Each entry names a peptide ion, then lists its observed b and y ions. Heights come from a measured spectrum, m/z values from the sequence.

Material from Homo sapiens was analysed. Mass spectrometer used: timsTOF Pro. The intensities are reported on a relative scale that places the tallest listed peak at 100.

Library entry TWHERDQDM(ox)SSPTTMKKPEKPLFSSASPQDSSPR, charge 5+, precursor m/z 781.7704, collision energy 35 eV
393.6907  98.1 <y7^2>
425.1932  81.6 <b3>
446.2358  81.6 <y4>
561.2627  88.1 <y5>
689.3213  76.1 <y6>
786.3741  100.0 <y7>
873.4061  65.1 <y8>
915.4550  62.4 <y17^2>
979.5025  46.8 <y18^2>
1068.4493  53.2 <b8>
1118.5072  49.5 <y11>

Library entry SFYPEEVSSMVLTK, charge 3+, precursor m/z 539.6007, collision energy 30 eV
235.1077  69.4 <b2>
248.1605  100.0 <y2>
361.2445  50.6 <y3>
398.1711  24.7 <b3>
460.3130  33.5 <y4>
495.2238  28.2 <b4>
591.3535  32.3 <y5>
610.3156  49.4 <y11^2>
678.3855  65.3 <y6>
691.8472  22.9 <y12^2>
753.3090  34.7 <b6>
765.4175  91.7 <y7>
852.3774  37.6 <b7>
864.4859  33.5 <y8>
939.4094  24.7 <b8>
993.5285  15.3 <y9>

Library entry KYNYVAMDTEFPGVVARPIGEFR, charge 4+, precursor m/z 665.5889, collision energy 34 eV
322.1874  23.3 <y2>
370.1923  18.8 <b6^2>
508.2514  29.6 <y4>
522.8011  49.3 <y9^2>
543.7499  19.7 <b9^2>
569.2719  47.5 <b4>
600.8460  37.7 <y11^2>
649.3724  100.0 <y12^2>
668.3402  33.2 <b5>
718.3882  37.7 <y6>
722.9066  56.9 <y13^2>
739.3774  17.0 <b6>
787.4279  24.7 <y14^2>
837.9517  31.4 <y15^2>
870.4178  26.5 <b7>
960.9855  31.4 <y17^2>
985.4448  29.2 <b8>
1044.5948  12.6 <y9>
1086.4924  14.4 <b9>
1215.5350  25.6 <b10>

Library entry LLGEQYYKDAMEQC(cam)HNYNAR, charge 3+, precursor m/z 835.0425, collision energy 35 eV
284.1969  41.2 <b3>
413.2395  66.4 <b4>
637.3052  36.6 <y5>
697.2904  43.5 <y11^2>
754.8039  37.4 <y12^2>
774.3641  50.4 <y6>
785.3663  100.0 <b13^2>
818.8514  49.6 <y13^2>
933.9111  48.9 <b15^2>
934.3948  98.5 <y7>
981.9147  44.3 <y15^2>
1138.9761  87.0 <y18^2>
1191.4960  45.8 <y9>
1393.5736  58.8 <y11>

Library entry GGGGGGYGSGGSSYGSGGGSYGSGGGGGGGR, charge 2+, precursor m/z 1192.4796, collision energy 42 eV
346.1833  60.4 <y4>
563.2208  100.0 <b8>
574.2692  30.2 <y8>
650.2529  59.9 <b9>
661.3012  34.9 <y9>
718.3227  52.3 <y10>
851.3278  32.6 <b12>
881.3860  5.2 <y11>
1139.4824  30.2 <y15>
1283.5359  35.5 <y17>

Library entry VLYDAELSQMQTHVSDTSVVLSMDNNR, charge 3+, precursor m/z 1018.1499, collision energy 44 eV
289.1619  35.1 <y2>
376.2231  44.7 <b3>
403.2048  75.4 <y3>
474.7320  88.6 <y8^2>
491.2500  73.7 <b4>
518.2318  97.4 <y4>
562.2872  78.1 <b5>
618.3061  30.7 <y11^2>
649.2722  86.0 <y5>
691.3297  74.6 <b6>
736.3043  99.1 <y6>
804.4138  62.3 <b7>
837.3992  57.0 <y15^2>
849.3883  71.9 <y7>
887.9230  57.9 <y16^2>
909.4224  73.7 <b16^2>
948.4567  95.6 <y8>
951.9523  64.9 <y17^2>
1003.4622  100.0 <b18^2>
1017.4726  21.1 <y18^2>
1019.5044  75.4 <b9>
1047.5251  56.2 <y9>
1081.5018  57.9 <y19^2>
1102.5306  77.2 <b20^2>
1125.0179  80.7 <y20^2>
1150.5449  44.7 <b10>
1159.0726  61.4 <b21^2>
1181.5599  55.3 <y21^2>
1235.6049  32.4 <y11>
1246.0812  54.4 <y22^2>
1281.5997  55.3 <y23^2>
1339.1133  63.1 <y24^2>
1420.6449  80.7 <y25^2>

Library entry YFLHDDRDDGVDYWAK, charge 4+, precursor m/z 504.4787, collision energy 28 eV
284.1499  100.0 <y4^2>
311.1390  77.1 <b2>
404.2292  89.5 <y3>
561.2820  64.7 <b4>
567.2925  85.7 <y4>
589.2491  61.9 <b9^2>
617.7598  97.1 <b10^2>
682.3195  20.0 <y5>
724.8075  94.3 <b12^2>
796.3422  57.1 <y13^2>
926.4185  62.8 <y15^2>
1224.5643  42.8 <y10>

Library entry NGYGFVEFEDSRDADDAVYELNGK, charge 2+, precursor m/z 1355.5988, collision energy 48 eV
318.1772  100.0 <y3>
335.1350  59.7 <b3>
539.2249  48.4 <b5>
723.3672  64.5 <y6>
767.3359  60.5 <b7>
893.4727  66.1 <y8>
1158.4739  55.7 <b10>
1309.5907  16.1 <y12>
1667.7507  7.3 <y15>

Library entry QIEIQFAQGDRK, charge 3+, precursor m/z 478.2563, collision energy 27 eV
242.1499  21.7 <b2>
303.2139  30.4 <y2>
337.6826  50.2 <y6^2>
371.1925  10.6 <b3>
411.2169  46.9 <y7^2>
418.2408  4.8 <y3>
475.2462  15.5 <y8^2>
475.2623  100.0 <y4>
484.2766  20.3 <b4>
531.7881  45.4 <y9^2>
596.3094  61.8 <y10^2>
603.3209  79.2 <y5>
612.3351  28.0 <b5>
652.8515  18.8 <y11^2>
674.3580  62.8 <y6>
759.4036  20.8 <b6>
821.4265  66.2 <y7>
949.4850  29.0 <y8>

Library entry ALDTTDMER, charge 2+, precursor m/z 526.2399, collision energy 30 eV
300.1554  30.7 <b3>
304.1616  18.0 <y2>
401.2031  24.5 <b4>
435.2020  41.0 <y3>
550.2289  25.5 <y4>
651.2767  59.0 <y5>
752.3243  47.8 <y6>
867.3513  100.0 <y7>
980.4354  29.8 <y8>

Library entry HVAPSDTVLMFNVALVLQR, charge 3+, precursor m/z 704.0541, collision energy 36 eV
354.6692  89.9 <b7^2>
416.2616  38.8 <y3>
460.7455  47.5 <b9^2>
515.3300  52.5 <y4>
526.2657  94.2 <b10^2>
607.2834  18.0 <b6>
628.4141  84.9 <y5>
699.4512  64.0 <y6>
706.3556  61.9 <b13^2>
708.3311  28.1 <b7>
741.8741  56.8 <b14^2>
798.5196  61.1 <y7>
807.3995  36.7 <b8>
912.5625  100.0 <y8>
920.4836  61.1 <b9>
1051.5240  28.1 <b10>
1059.6310  6.5 <y9>
1190.6714  51.8 <y10>
1303.7555  6.5 <y11>
1312.6354  14.4 <b12>

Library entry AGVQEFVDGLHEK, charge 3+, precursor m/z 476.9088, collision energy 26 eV
276.1554  60.2 <y2>
356.1928  82.5 <b4>
413.2143  44.8 <y3>
485.2354  87.4 <b5>
526.2984  51.8 <y4>
583.3198  35.7 <y5>
632.3038  100.0 <b6>
698.3468  96.5 <y6>
797.4152  58.7 <y7>
944.4836  28.7 <y8>
1073.5262  39.2 <y9>

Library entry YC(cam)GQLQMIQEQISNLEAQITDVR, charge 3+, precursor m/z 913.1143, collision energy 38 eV
245.6346  61.8 <y4^2>
274.1874  65.4 <y2>
381.1227  31.6 <b3>
389.2143  74.3 <y3>
490.2620  38.2 <y4>
509.1813  49.3 <b4>
603.3461  43.4 <y5>
622.2654  50.7 <b5>
679.8674  39.7 <y12^2>
731.4046  75.0 <y6>
750.3239  35.3 <b6>
802.4418  80.1 <y7>
872.4472  88.2 <y15^2>
881.3644  14.7 <b7>
931.4843  100.0 <y8>
994.4485  28.7 <b8>
1044.5684  51.5 <y9>
1122.5071  32.3 <b9>
1158.6113  17.7 <y10>
1245.6433  19.8 <y11>
1358.7274  33.8 <y12>
1615.8286  33.1 <y14>